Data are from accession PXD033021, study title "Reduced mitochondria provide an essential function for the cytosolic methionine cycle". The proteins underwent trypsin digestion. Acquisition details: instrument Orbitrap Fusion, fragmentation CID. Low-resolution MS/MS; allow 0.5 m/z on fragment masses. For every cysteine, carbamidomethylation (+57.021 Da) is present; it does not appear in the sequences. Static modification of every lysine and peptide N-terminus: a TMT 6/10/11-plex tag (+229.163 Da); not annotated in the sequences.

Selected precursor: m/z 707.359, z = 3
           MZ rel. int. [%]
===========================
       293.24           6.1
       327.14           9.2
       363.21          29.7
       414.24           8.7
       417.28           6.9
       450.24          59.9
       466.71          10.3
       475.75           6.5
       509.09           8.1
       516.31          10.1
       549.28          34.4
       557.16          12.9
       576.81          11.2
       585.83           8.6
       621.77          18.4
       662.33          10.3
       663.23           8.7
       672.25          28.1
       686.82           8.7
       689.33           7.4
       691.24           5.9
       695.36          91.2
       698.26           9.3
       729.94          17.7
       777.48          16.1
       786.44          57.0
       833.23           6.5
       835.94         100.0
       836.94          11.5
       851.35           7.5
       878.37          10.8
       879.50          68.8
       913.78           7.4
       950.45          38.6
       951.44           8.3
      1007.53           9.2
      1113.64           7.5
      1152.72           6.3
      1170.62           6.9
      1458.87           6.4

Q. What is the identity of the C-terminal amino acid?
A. R, that is, arginine.

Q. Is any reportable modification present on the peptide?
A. Negative.

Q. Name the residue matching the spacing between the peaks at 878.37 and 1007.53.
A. The peaks are 129.16 apart, matching glutamate (E) with residue mass 129.04.

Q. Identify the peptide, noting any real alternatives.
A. LEEYSVYETDLVSSTR, 0.99

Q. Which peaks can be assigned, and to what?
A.
y3 +STR: 363.21
y4 +S: 450.24
y5 +V: 549.28
y6 +L: 662.33
y7 +D: 777.48
y8 +T: 878.37
y9 +E: 1007.53
y10 +Y: 1170.62
y10^2: 585.83
b5: 851.35
b6 +V: 950.45
b6^2: 475.75
b7 +Y: 1113.64
b8^2 +E: 621.77
b9^2 +T: 672.25
b10 +D: 1458.87
b10^2: 729.94
b11^2 +L: 786.44
b12^2 +V: 835.94
b13^2 +S: 879.50
y10-18^2: 576.81
b6 isotope: 951.44

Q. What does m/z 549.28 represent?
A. m/z 549.28 is assigned as y5, that is, the last 5 residues (VSSTR), charge 1+.